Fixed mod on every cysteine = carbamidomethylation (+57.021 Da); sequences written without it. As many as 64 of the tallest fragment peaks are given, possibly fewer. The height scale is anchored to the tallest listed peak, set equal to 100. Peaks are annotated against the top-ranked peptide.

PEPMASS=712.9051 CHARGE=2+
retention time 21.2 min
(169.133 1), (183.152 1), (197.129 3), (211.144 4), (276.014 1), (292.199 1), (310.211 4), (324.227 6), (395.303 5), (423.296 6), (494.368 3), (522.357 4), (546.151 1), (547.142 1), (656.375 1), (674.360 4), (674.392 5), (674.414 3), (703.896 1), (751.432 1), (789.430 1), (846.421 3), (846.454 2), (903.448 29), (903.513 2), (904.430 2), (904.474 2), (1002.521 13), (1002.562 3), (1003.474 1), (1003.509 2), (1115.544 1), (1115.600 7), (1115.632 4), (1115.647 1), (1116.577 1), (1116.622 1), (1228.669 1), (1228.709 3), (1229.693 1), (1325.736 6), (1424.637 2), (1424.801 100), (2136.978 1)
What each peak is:
* 674.392 = y6
* 846.421 = y8
* 903.448 = y9
* 1002.521 = y10
* 1115.600 = y11
* 1325.736 = y13
* 197.129 = b2
* 310.211 = b3
* 423.296 = b4
* 522.357 = b5
* 751.432 = b8
* 656.375 = y6-H2O
* 292.199 = b3-H2O
* 169.133 = a2
* 395.303 = a4
* 494.368 = a5
* 703.896 = p-H2O++
* 1424.801 = p
* 324.227 = internal PLL
* 1003.509 = y10 M+1
First choice: VPLLVGGN[Deamidated]GTEVLR (secure)
Elemental formula: C63H109N17O20 | Calculated mass: 1423.8035 Da | Mass error: -5.5 ppm | Intensity explained: 81% | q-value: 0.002 | Neutral mass: 1423.796 Da | Order not fixed by the main ion series: G7-N8, G9-R14

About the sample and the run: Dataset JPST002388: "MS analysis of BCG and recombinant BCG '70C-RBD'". Conditions of this sample: organism: Mycobacterium bovis BCG; medium: Sauton medium; extract: SDS-PAGE gel band, in-gel trypsin digest. Digest: trypsin. Measured on TripleTOF 5600.